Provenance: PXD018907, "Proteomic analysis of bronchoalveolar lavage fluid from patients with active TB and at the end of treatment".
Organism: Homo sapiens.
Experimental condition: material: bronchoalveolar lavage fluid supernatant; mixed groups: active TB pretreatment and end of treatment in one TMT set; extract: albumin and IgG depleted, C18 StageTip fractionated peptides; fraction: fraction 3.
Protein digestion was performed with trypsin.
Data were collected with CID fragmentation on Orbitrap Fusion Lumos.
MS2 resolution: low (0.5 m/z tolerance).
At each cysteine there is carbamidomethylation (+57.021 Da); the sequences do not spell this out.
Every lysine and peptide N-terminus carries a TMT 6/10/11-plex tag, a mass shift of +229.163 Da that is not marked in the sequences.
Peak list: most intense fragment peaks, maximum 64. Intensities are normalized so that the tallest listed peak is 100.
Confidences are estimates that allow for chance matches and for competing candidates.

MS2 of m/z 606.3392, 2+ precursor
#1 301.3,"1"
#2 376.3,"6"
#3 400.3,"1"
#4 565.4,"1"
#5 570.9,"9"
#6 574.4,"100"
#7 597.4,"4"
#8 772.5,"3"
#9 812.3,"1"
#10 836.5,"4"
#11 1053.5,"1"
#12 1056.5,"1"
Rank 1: AVSM[Oxidation]SDK
Probability: 75%
Observed mass: 1210.664 Da
Interpreted peaks:
y1	376.3
prec-H2O²⁺	597.4
b6	836.5
b1	301.3
b2	400.3